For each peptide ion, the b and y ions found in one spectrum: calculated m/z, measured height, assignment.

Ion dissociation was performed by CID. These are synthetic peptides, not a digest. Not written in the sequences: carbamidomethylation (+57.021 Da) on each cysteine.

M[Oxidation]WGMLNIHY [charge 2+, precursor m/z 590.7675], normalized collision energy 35
182.081=2% y1, 319.140=17% y2, 330.179=1% y5^2+, 334.122=32% b2, 391.143=22% b3,
424.210=1% y7^2+, 432.224=9% y3, 500.231=36% b8^2+, 517.250=2% y8^2+, 522.184=18% b4,
546.267=31% y4, 635.268=9% b5, 659.351=44% y5, 749.311=3% b6, 790.392=21% y6,
847.413=100% y7, 862.395=11% b7, 999.454=3% b8, 1033.492=6% y8

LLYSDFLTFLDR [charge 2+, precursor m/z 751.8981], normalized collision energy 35
227.175=4% b2, 290.146=4% y2, 382.719=1% y6^2+, 390.239=4% b3, 403.230=7% y3,
456.253=1% y7^2+, 477.271=4% b4, 550.298=20% y4, 557.282=1% y9^2+, 592.298=11% b5,
638.814=100% y10^2+, 651.346=44% y5, 695.356=9% y11^2+, 739.366=8% b6, 764.430=31% y6,
852.450=15% b7, 911.499=35% y7, 953.498=8% b8, 1026.526=34% y8, 1100.566=4% b9,
1113.557=40% y9, 1213.650=4% b10, 1276.621=47% y10, 1328.677=3% b11, 1389.705=1% y11

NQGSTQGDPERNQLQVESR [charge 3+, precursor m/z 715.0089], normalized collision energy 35
243.109=3% b2, 262.151=1% y2, 300.130=1% b3, 309.664=1% y5^2+, 366.206=1% y6^2+,
387.162=1% b4, 391.194=1% y3, 487.257=1% y8^2+, 488.210=1% b5, 490.262=2% y4,
565.307=3% y9^2+, 616.269=2% b6, 618.321=4% y5, 629.829=1% y10^2+, 642.782=2% b12^2+,
673.290=2% b7, 678.355=37% y11^2+, 706.811=3% b13^2+, 731.405=3% y6, 735.868=4% y12^2+,
764.379=20% y13^2+, 788.317=6% b8, 827.382=1% b15^2+, 828.408=8% y14^2+, 859.463=2% y7,
876.917=1% b16^2+, 885.370=1% b9, 922.448=10% y16^2+, 950.959=100% y17^2+, 973.506=1% y8,
984.954=1% b18^2+, 1014.412=1% b10, 1014.988=1% y18^2+, 1129.607=1% y9, 1170.513=1% b11,
1284.556=1% b12, 1355.703=1% y11, 1412.615=1% b13, 1470.729=1% y12, 1525.699=1% b14,
1527.751=1% y13

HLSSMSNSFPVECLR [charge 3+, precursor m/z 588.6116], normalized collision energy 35
175.119=1% y1, 213.111=1% b4^2+, 251.150=1% b2, 288.203=1% y2, 289.142=1% y4^2+,
322.147=1% b6^2+, 338.182=1% b3, 379.169=1% b7^2+, 387.202=61% y6^2+, 422.685=11% b8^2+,
425.214=2% b4, 448.234=4% y3, 460.737=9% y7^2+, 496.219=31% b9^2+, 504.253=2% y8^2+,
544.745=6% b10^2+, 556.255=6% b5, 561.274=10% y9^2+, 577.276=15% y4, 594.279=1% b11^2+,
643.287=1% b6, 658.801=3% b12^2+, 670.310=1% y11^2+, 676.345=5% y5, 738.816=1% b13^2+,
757.330=2% b7, 757.342=2% y13^2+, 773.397=100% y6, 795.358=4% b14^2+, 844.362=15% b8,
920.466=5% y7, 991.430=19% b9, 1007.498=1% y8, 1088.483=1% b10, 1187.551=1% b11

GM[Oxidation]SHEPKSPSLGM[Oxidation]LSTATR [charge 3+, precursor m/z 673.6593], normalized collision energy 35
205.064=1% b2, 215.081=1% b4^2+, 268.145=1% y5^2+, 276.167=4% y2, 279.602=1% b5^2+,
292.096=1% b3, 328.129=1% b6^2+, 347.204=13% y3, 392.176=5% b7^2+, 398.205=4% y7^2+,
426.716=3% y8^2+, 429.155=8% b4, 435.692=4% b8^2+, 448.251=22% y4, 483.258=7% y9^2+,
484.219=5% b9^2+, 526.774=3% y10^2+, 527.735=9% b10^2+, 535.283=65% y5, 558.198=54% b5,
575.300=75% y11^2+, 584.277=36% b11^2+, 612.788=16% b12^2+, 618.816=24% y12^2+, 648.367=48% y6,
655.250=24% b6, 682.864=3% y13^2+, 686.305=9% b13^2+, 731.390=100% y14^2+, 742.847=22% b14^2+,
783.345=17% b7, 795.403=24% y7, 795.911=24% y15^2+, 852.424=63% y8, 864.441=15% y16^2+,
870.377=12% b8, 872.406=6% b17^2+, 907.957=25% y17^2+, 922.930=2% b18^2+, 965.508=15% y9,
967.430=3% b9, 981.475=1% y18^2+, 1052.541=8% y10, 1054.462=5% b10, 1149.593=11% y11,
1167.546=5% b11, 1224.568=3% b12, 1236.625=4% y12, 1364.720=1% y13, 1371.603=1% b13,
1461.773=1% y14, 1484.687=1% b14, 1590.816=1% y15

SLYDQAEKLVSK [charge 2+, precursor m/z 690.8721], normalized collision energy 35
201.123=2% b2, 234.145=16% y2, 333.213=10% y3, 352.221=1% y6^2+, 364.187=3% b3,
387.740=1% y7^2+, 446.297=13% y4, 451.769=9% y8^2+, 468.227=1% b8^2+, 479.214=7% b4,
509.282=13% y9^2+, 524.769=1% b9^2+, 574.303=21% b10^2+, 574.392=21% y5, 590.814=100% y10^2+,
607.272=5% b5, 617.819=1% b11^2+, 647.356=8% y11^2+, 678.309=4% b6, 703.435=11% y6,
774.472=27% y7, 807.352=9% b7, 902.531=21% y8, 935.447=5% b8, 1017.557=28% y9,
1048.531=17% b9, 1147.599=33% b10, 1180.621=18% y10, 1234.631=7% b11, 1293.705=1% y11

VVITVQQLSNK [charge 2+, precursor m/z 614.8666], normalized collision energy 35
199.144=19% b2, 261.156=16% y2, 295.169=1% y5^2+, 312.228=15% b3, 348.188=57% y3,
359.198=1% y6^2+, 408.732=1% y7^2+, 413.276=15% b4, 459.256=1% y8^2+, 461.272=24% y4,
512.344=28% b5, 515.798=100% y9^2+, 565.332=5% y10^2+, 589.330=30% y5, 640.403=13% b6,
717.389=94% y6, 768.461=20% b7, 816.457=35% y7, 881.545=56% b8, 917.505=96% y8,
968.578=17% b9, 1030.589=80% y9, 1082.620=7% b10, 1129.658=1% y10

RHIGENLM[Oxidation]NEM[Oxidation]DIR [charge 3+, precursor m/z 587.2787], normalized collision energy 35
175.119=4% y1, 204.129=1% b3^2+, 232.640=2% b4^2+, 288.203=91% y2, 294.167=14% b2,
297.161=4% b5^2+, 340.158=2% y5^2+, 354.183=16% b6^2+, 397.179=33% y6^2+, 403.230=10% y3,
407.251=21% b3, 410.725=53% b7^2+, 464.273=3% b4, 470.697=15% y7^2+, 484.243=80% b8^2+,
527.239=26% y8^2+, 541.264=29% b9^2+, 550.265=23% y4, 593.315=6% b5, 605.785=22% b10^2+,
648.782=2% y10^2+, 677.292=13% y11^2+, 679.303=19% b11^2+, 679.308=19% y5, 707.358=29% b6,
733.834=19% y12^2+, 736.816=100% b12^2+, 793.351=86% y6, 793.359=86% b13^2+, 802.364=1% y13^2+,
820.442=17% b7, 940.386=27% y7, 967.478=9% b8, 1053.470=5% y8, 1081.521=3% b9,
1167.513=1% y9, 1210.563=1% b10

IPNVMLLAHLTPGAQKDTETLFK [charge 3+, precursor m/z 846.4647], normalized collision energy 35
294.181=5% y2, 319.181=1% y5^2+, 325.187=3% b3, 407.265=4% y3, 424.255=9% b4,
427.219=3% y7^2+, 491.266=3% y8^2+, 495.284=13% b9^2+, 508.313=9% y4, 551.826=6% b10^2+,
555.295=10% y9^2+, 555.296=10% b5, 590.814=6% y10^2+, 602.350=14% b11^2+, 619.325=7% y11^2+,
637.356=5% y5, 650.876=4% b12^2+, 667.851=53% y12^2+, 668.380=66% b6, 679.387=8% b13^2+,
718.375=41% y13^2+, 738.403=36% y6, 774.917=19% y14^2+, 781.464=17% b7, 852.501=4% b8,
853.430=8% y7, 878.965=50% y16^2+, 900.495=8% b17^2+, 935.507=41% y17^2+, 951.019=6% b18^2+,
981.525=13% y8, 989.560=17% b9, 992.049=47% y18^2+, 1015.541=10% b19^2+, 1057.569=100% y19^2+,
1066.064=7% b20^2+, 1102.644=15% b10, 1107.104=35% y20^2+, 1109.584=9% y9, 1122.606=8% b21^2+,
1164.125=59% y21^2+, 1180.621=5% y10, 1196.141=6% b22^2+, 1203.692=39% b11, 1237.642=4% y11,
1300.745=2% b12, 1334.695=34% y12, 1357.766=2% b13, 1428.803=4% b14, 1435.743=10% y13,
1548.827=3% y14, 1556.862=1% b15, 1685.886=1% y15, 1756.923=1% y16, 1799.984=1% b17

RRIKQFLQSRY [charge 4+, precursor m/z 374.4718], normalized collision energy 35
157.108=1% b2^2+, 169.595=1% y2^2+, 182.081=5% y1, 213.111=2% y3^2+, 228.154=1% b5^3+,
277.140=16% y4^2+, 277.177=16% b6^3+, 277.698=16% b4^2+, 313.210=2% b2, 314.871=53% b7^3+,
333.682=35% y5^2+, 338.182=4% y2, 341.727=23% b5^2+, 357.558=18% b8^3+, 394.893=1% y9^3+,
407.216=4% y6^2+, 415.261=24% b6^2+, 425.214=70% y3, 426.294=17% b3, 438.602=13% b10^3+,
446.926=1% y10^3+, 471.246=73% y7^2+, 471.803=31% b7^2+, 535.293=9% y8^2+, 553.273=100% y4,
554.389=27% b4, 579.349=1% b9^2+, 591.835=1% y9^2+, 657.399=1% b10^2+, 666.357=2% y5,
682.447=1% b5, 813.425=1% y6

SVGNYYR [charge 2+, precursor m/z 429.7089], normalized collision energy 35
175.119=2% y1, 187.108=25% b2, 244.129=2% b3, 308.148=1% y4^2+, 336.659=2% y5^2+,
338.182=5% y2, 358.172=3% b4, 386.193=2% y6^2+, 501.246=4% y3, 521.235=1% b5,
615.289=3% y4, 672.310=100% y5, 684.299=1% b6, 771.378=1% y6

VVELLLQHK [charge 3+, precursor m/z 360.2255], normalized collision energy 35
142.589=1% y2^2+, 147.113=1% y1, 199.144=19% b2, 206.619=1% y3^2+, 263.161=1% y4^2+,
284.172=1% y2, 319.703=1% y5^2+, 328.187=1% b3, 376.245=6% y6^2+, 412.230=3% y3,
440.766=100% y7^2+, 441.271=59% b4, 466.782=1% b8^2+, 490.300=95% y8^2+, 525.314=4% y4,
554.355=2% b5, 638.398=3% y5, 667.439=1% b6, 751.482=1% y6, 795.497=1% b7,
880.525=1% y7